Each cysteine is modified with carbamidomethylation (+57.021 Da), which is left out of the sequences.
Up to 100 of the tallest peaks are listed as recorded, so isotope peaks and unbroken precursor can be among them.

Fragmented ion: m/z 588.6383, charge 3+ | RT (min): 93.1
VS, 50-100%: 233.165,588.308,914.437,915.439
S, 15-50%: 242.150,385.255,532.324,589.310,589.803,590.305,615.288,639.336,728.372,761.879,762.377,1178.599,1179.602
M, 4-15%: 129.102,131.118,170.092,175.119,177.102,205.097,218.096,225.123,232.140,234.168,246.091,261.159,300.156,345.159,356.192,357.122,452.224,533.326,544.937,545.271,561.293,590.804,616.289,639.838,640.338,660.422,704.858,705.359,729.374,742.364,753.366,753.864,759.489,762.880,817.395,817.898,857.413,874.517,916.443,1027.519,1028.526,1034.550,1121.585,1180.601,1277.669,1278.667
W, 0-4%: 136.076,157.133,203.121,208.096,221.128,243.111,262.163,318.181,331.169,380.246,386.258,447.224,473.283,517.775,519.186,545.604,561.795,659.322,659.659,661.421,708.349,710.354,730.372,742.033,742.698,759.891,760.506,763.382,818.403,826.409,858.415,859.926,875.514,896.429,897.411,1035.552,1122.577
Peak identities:
- 1178.599: y10
- 639.336: y11^2
- 761.879: y13^2
- 385.255: y3
- 242.150: b2
- 1179.602: y10 M+1
- 532.324: y4
- 762.377: y13^2 M+1
- 639.838: y11^2 M+1
- 175.119: y1
- 660.422: y5
- 704.858: y12^2
- 1277.669: y11
- 817.395: y14-17^2
- 705.359: y12^2 M+1
- 762.880: y13^2 M+2
- 225.123: b2-17
- 759.489: y6
- 817.898: y14-17^2 M+1
- 356.192: b3
- 345.159: int(NMV)
- 561.293: y9^2
- 640.338: y11^2 M+2
- 1180.601: y10 M+2
- 1278.667: y11 M+1
- 1034.550: y8
- 533.326: y4 M+1
- 874.517: y7
- 753.366: y13-17^2
- 1121.585: y9
- 753.864: y13-17^2 M+1
- 561.795: y9^2 M+1
- 661.421: y5 M+1
- 386.258: y3 M+1
- 1035.552: y8 M+1
- 517.775: y8^2
- 818.403: y14-17^2 M+2
- 763.382: y13^2 M+3
- 875.514: y7 M+1
- 380.246: y6^2
ID: IQNMVGSCDVKFPIR - secure
Calculated monoisotopic mass: 1762.8858 Da | Error: +4.1 ppm | Intensity explained: 36% | Bond coverage: 12 of 14 | Species: Homo sapiens | Measured neutral mass: 1762.893 Da

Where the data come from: The biological material was derived from Homo sapiens. The digesting enzyme was trypsin. These are HCD spectra.